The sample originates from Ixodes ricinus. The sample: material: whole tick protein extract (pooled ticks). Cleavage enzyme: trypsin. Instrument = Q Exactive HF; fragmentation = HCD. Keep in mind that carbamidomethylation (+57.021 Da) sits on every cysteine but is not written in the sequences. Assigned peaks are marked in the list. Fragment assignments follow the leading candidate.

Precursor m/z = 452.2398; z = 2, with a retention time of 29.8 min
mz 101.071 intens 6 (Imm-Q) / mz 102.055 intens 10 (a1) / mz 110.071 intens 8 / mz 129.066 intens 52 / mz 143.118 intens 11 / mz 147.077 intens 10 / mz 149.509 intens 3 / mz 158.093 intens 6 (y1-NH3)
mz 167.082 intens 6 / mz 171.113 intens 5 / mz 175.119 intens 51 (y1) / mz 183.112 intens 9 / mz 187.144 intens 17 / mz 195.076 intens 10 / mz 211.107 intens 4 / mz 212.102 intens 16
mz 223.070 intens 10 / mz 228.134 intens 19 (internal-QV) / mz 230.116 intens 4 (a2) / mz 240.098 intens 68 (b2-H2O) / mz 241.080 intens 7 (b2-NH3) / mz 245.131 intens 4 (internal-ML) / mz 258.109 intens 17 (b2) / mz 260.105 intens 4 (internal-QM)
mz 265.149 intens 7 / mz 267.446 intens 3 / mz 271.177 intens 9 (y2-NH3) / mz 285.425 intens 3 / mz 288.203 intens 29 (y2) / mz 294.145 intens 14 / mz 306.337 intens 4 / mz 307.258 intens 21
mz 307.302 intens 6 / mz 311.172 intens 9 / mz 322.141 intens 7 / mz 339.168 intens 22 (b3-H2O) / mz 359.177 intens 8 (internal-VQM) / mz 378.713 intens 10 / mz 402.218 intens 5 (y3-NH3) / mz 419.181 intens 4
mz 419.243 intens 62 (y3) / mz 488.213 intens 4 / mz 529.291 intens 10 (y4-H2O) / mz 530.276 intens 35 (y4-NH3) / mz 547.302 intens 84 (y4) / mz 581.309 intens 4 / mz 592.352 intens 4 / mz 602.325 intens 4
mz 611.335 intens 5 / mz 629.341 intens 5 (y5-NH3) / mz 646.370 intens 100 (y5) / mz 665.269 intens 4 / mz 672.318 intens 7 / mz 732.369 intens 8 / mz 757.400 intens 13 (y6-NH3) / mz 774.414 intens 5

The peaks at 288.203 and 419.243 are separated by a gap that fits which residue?
Observed difference: 131.040. Matching residue: methionine (M). Residue mass: 131.040.

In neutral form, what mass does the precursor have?
In daltons, 902.465, from (m/z − 1.00728) × 2.

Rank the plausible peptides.
EQVQMLR
Estimated confidence: confident